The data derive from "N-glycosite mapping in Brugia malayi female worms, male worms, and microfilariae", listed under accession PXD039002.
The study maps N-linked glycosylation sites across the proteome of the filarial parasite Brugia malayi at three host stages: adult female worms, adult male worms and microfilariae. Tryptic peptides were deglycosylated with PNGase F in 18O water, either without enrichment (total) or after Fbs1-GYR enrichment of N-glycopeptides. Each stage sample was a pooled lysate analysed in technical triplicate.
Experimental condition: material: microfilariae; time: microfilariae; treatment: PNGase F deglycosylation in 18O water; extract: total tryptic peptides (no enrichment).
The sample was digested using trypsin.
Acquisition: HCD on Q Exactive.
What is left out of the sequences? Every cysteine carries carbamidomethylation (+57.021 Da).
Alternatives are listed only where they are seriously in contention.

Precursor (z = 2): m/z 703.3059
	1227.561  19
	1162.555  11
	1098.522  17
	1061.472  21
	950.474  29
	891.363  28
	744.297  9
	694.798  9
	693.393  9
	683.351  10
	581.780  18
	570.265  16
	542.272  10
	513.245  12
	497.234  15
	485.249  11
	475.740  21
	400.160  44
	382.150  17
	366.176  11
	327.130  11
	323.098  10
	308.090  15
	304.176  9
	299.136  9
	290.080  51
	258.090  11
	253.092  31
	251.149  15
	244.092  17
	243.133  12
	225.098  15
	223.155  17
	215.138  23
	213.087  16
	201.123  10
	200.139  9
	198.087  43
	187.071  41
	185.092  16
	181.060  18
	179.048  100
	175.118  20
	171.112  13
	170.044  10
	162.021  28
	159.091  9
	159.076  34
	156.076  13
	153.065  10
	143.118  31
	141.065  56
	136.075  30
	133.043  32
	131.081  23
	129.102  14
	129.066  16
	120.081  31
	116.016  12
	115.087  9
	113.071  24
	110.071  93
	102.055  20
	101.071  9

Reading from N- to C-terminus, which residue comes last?
Cysteine (C).

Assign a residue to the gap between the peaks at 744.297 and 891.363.
The interval measures 147.066 and matches phenylalanine (F), residue mass 147.068.

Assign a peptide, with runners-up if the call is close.
GTGEGLFDHIAEC
ID confidence: confident

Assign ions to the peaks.
102.055: E immonium, 110.071: H immonium, 120.081: F immonium, 131.081: a2, 133.043: C(cam) immonium, 141.065: b2-H2O, 143.118: int(GL-CO), 159.076: b2, 171.112: int(GL), 179.048: y1, 187.071: int(GE), 198.087: b3-H2O, 223.155: int(HI-CO), 225.098: int(DH-CO), 244.092: int(GEG), 251.149: int(HI), 253.092: int(DH), 290.080: y2-H2O, 308.090: y2, 327.130: b4-H2O, 366.176: int(DHI), 400.160: int(FDH), 497.234: b6-H2O, 513.245: int(LFDH), 694.798: prec-NH3²⁺, 744.297: y6, 891.363: y7, 1061.472: y9, 1098.522: b11, 1227.561: b12

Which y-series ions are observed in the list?
y1, y2, y6, y7 and y9.

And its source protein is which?
Phosphotransferase (bma-hxk-1.1, A0A0I9NBR7), residues 137 to 149.

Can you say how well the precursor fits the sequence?
The deviation from the calculated m/z of 703.3063 is -0.5 ppm.

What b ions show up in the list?
b2, b11 and b12.